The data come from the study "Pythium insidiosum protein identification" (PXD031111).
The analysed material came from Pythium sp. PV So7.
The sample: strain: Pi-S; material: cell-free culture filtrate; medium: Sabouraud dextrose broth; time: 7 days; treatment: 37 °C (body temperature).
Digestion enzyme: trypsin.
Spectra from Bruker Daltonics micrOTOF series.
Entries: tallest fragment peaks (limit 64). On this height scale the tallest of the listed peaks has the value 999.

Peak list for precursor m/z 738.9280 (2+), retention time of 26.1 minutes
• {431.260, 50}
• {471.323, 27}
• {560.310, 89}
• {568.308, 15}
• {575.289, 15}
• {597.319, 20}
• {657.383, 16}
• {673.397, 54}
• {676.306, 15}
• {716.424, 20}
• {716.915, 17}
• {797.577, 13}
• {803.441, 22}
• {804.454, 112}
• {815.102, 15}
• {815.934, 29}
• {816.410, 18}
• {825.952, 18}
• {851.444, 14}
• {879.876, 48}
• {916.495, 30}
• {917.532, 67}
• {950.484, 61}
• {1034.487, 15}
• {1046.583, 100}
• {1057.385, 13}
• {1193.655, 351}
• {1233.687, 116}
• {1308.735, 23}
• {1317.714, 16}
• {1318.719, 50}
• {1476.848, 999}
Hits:
1) [Carbamidomethyl]-IIFELFADKVPK - 0.65
Measured neutral mass: 1475.841 Da
Explained peaks:
y4: 471.32
y6: 657.38
y7: 804.45
y8: 917.53
y9: 1046.58
y10: 1193.66
y10 2+: 597.32
b3: 431.26
b4: 560.31
b5: 673.40
b10: 1233.69